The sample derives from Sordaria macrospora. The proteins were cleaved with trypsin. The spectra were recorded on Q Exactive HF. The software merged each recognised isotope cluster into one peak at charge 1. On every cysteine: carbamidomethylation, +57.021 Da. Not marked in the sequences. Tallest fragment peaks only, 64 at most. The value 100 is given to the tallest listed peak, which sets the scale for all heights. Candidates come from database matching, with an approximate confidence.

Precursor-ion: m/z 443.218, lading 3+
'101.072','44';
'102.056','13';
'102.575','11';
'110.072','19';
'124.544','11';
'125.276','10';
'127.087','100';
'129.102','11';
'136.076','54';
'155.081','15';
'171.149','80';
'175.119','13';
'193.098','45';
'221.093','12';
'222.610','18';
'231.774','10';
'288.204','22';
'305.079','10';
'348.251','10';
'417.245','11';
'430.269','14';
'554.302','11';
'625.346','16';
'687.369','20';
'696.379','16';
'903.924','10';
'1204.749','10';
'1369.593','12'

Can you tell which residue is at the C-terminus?
That is arginine (R).

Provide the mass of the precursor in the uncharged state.
The neutral mass is 1326.632 Da, from (m/z − 1.00728) × 3.

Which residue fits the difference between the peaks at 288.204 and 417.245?
With a residue mass of 129.043, glutamate (E) matches the gap of 129.041.

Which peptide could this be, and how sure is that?
GPQGYEAAHEIR (0.99)

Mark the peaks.
175.119: y(1); 288.204: y(2); 417.245: y(3); 554.302: y(4); 625.346: y(5); 696.379: y(6); 155.081: b(2); 127.087: a(2); 193.098: internal GY-CO; 221.093: internal GY; 101.072: Imm-Q; 102.056: Imm-E; 110.072: Imm-H; 136.076: Imm-Y

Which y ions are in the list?
y1, y2, y3, y4, y5 and y6.

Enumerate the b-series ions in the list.
b2.

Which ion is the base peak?
Peak m/z 127.087 -> a(2): the first 2 residues (GP), charge 1+, minus CO.

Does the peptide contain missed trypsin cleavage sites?
Zero missed sites.